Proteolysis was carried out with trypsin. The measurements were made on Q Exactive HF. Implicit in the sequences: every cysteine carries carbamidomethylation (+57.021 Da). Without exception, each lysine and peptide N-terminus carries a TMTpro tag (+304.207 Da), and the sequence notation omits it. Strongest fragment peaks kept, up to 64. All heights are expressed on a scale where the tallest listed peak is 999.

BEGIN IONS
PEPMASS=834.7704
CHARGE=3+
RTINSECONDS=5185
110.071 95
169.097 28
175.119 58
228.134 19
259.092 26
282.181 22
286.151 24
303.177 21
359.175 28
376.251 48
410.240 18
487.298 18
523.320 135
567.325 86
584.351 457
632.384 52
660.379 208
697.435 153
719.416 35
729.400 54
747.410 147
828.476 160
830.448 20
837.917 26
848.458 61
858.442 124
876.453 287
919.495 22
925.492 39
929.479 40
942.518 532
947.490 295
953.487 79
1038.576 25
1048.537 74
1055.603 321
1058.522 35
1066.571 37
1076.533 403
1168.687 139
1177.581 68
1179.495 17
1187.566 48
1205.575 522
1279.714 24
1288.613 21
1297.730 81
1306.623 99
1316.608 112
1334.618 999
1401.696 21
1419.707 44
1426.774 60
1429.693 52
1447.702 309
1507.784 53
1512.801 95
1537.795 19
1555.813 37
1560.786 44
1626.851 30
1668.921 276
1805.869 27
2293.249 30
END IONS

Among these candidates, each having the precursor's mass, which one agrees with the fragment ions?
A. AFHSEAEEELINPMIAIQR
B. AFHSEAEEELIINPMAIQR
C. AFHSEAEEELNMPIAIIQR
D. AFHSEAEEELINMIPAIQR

D. Matched b and y ions by option: 23 for A, 21 for B, 18 for C and 26 for D.

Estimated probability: 99%
Assigned peaks: 175.12: y1, 303.18: y2, 487.30: y4, 584.35: y5, 697.44: y6, 828.48: y7, 942.52: y8, 1055.60: y9, 1168.69: y10, 1297.73: y11, 1426.77: y12, 1555.81: y13, 1626.85: y14, 376.25: b1, 523.32: b2, 660.38: b3, 747.41: b4, 876.45: b5, 947.49: b6, 1076.53: b7, 1205.58: b8, 1334.62: b9, 1447.70: b10, 1560.79: b11, 837.92: b12 2+, 1805.87: b13, 286.15: y2-NH3, 567.33: y5-NH3, 925.49: y8-NH3, 1038.58: y9-NH3, 1279.71: y11-H2O, 1537.80: y13-H2O, 729.40: b4-H2O, 858.44: b5-H2O, 929.48: b6-H2O, 1058.52: b7-H2O, 1187.57: b8-H2O, 1316.61: b9-H2O, 1429.69: b10-H2O, 632.38: a3, 719.42: a4, 848.46: a5, 919.50: a6, 1048.54: a7, 1177.58: a8, 1306.62: a9, 1419.71: a10, 169.10: int. PA, 228.13: int. IN, 259.09: int. EE, 282.18: int. IPA, 359.18: int. INM, 410.24: int. PAIQ, 110.07: immonium H